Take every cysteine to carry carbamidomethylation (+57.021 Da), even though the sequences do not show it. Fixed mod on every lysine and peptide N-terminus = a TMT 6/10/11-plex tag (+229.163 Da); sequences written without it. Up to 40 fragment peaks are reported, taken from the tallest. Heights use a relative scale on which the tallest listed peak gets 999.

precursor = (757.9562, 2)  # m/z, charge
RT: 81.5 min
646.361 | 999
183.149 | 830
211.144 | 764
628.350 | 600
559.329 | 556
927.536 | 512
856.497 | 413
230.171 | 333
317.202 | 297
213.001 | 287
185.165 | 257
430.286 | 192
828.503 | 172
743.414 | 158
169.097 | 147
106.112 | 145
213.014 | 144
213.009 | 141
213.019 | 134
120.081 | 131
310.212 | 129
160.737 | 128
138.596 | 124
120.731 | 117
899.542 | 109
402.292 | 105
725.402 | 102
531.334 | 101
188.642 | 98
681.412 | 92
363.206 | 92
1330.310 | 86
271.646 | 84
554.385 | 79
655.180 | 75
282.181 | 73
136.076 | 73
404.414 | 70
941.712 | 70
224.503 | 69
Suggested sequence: SLESPIAPIVIF (confident, 99%)
Molecular formula: C70[13C]4H120N13[15N]O19; Calculated monoisotopic mass: 1513.8959 Da; Mass error: +1.3 ppm; Share of listed intensity explained: 74%; Cleavages seen: 7 of 11; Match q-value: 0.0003; Source protein: RuvB-like helicase 1 (pont, Q9VH07); Location: 318-329; Taxon: Drosophila melanogaster; Observed mass: 1513.898 Da; Peptide ends: one end was not made by the enzyme
Assignments:
646.361 | 999 (b4)
183.149 | 830 (int PI-28)
211.144 | 764 (int PI)
628.350 | 600 (b4-18)
559.329 | 556 (b3)
927.536 | 512 (b7)
856.497 | 413 (b6)
230.171 | 333 (tag ion)
317.202 | 297 (b1)
213.001 | 287 (n/a)
185.165 | 257 (n/a)
430.286 | 192 (b2)
828.503 | 172 (a6)
743.414 | 158 (b5)
169.097 | 147 (int AP)
106.112 | 145 (n/a)
213.014 | 144 (n/a)
213.009 | 141 (n/a)
213.019 | 134 (n/a)
120.081 | 131 (immonium F)
310.212 | 129 (int PIV)
160.737 | 128 (n/a)
138.596 | 124 (n/a)
120.731 | 117 (n/a)
899.542 | 109 (a7)
402.292 | 105 (a2)
725.402 | 102 (b5-18)
531.334 | 101 (a3)
188.642 | 98 (n/a)
681.412 | 92 (n/a)
363.206 | 92 (n/a)
1330.310 | 86 (n/a)
271.646 | 84 (n/a)
554.385 | 79 (n/a)
655.180 | 75 (n/a)
282.181 | 73 (int PIA)
136.076 | 73 (n/a)
404.414 | 70 (n/a)
941.712 | 70 (n/a)
224.503 | 69 (n/a)

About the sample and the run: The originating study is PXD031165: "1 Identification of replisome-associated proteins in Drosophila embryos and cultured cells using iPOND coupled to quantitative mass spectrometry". This sample is of Drosophila melanogaster origin. Conditions of this sample: material: whole embryos; time: 3-5 h after egg laying (post-MZT); extract: iPOND streptavidin pull-down of EdU-labelled nascent chromatin; multiplexed conditions: EdU pulse and thymidine chase replicates. Cleavage enzyme: trypsin. The fragmentation method was HCD.